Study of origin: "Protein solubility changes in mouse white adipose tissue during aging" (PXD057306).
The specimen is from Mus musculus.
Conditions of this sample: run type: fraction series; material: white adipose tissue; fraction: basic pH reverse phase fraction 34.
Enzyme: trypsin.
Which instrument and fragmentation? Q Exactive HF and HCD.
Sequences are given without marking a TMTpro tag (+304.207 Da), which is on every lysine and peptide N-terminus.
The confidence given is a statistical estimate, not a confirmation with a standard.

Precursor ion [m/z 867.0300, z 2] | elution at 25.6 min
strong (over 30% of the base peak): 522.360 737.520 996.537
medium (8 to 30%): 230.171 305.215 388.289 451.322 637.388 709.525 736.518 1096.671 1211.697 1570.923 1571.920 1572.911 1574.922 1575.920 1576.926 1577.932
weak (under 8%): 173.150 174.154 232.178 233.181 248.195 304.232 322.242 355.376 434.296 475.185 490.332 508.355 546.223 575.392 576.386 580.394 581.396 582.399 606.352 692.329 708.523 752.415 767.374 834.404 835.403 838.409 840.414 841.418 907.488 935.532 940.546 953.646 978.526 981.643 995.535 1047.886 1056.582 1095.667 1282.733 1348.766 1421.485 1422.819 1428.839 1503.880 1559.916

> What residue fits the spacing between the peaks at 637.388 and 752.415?
A difference of 115.027 is observed; it matches aspartate (D), residue mass 115.027.

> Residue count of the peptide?
Number of residues: 7.

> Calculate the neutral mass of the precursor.
1732.045 Da, where the mass equals 2 times (m/z − 1.00728).

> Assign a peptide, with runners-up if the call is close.
KPFDDAK (prob. 98%)

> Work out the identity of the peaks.
whole tag: 305.215
y1-17: 434.296
y1: 451.322
PFDD internal: 475.185
y2: 522.360
PFDDA internal: 546.223
b5^2: 606.352
y3: 637.388
a1: 709.525
b1: 737.520
y4: 752.415
a3: 953.646
y6-18: 978.526
b3: 981.643
y6: 996.537
b4: 1096.671
b5: 1211.697
b6: 1282.733

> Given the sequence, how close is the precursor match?
The mass error is +6.5 ppm, as the calculated m/z is 867.0243.